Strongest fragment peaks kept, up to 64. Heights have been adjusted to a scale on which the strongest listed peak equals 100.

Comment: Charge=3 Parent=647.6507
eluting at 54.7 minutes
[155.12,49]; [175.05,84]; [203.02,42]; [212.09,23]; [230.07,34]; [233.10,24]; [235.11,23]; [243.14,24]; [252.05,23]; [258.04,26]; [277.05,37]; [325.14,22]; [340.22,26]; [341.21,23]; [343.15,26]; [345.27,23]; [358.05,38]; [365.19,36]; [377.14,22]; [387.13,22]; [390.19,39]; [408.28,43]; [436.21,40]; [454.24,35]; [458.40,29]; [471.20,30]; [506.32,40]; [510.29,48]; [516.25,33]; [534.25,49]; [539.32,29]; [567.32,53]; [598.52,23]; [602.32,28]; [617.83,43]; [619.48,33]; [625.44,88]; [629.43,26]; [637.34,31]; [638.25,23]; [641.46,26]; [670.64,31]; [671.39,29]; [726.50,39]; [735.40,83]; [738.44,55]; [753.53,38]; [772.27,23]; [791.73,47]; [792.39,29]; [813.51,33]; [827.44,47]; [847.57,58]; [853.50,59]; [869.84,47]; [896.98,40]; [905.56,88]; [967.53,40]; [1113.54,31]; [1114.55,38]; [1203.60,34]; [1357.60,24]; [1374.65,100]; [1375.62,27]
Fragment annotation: 155.12 y1+ +K[+8.0142], 510.29 y4+ +NQI, 625.44 y5+ +D, 738.44 y6+ +L, 853.50 y7+ +D, 967.53 y8+ +N, 1114.55 y9+ +F, 1374.65 y11+ +PY, 813.51 y13++ +NH, 869.84 y14++ +L, 905.56 y15++ +A, 203.02 b2+ +MA, 567.32 b5+ +LNH, 827.44 b7+ +PY, 1203.60 b10+ +FND, 602.32 b10++, 175.05 a2+, 539.32 a5+, 1375.62 y11+ M+1
Best candidate: MALNHPYFNDLDNQIK[+8.0142] - firm, 99%
Modifications: a heavy SILAC label on K16 | Theoretical neutral mass: 1939.9342 Da | Backbone bonds with an ion: 11 of 15 | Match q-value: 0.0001 | Taxon: Homo sapiens | Order taken from the database: N4-H5, P6-Y7, N13-I15

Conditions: Species of origin: Homo sapiens. Sample conditions: strain: HEK293 Flp-In T-REx; material: whole cell lysate; medium: SILAC DMEM high glucose with 10% dialyzed FBS; time: 72 h after siRNA transfection; silac mix: TRABD siRNA versus non-targeting siRNA. Digestion of the proteins employed trypsin. Mass spectrometer: Orbitrap Ascend. Fragmentation method: HCD. MS2 resolution: low (0.5 m/z tolerance).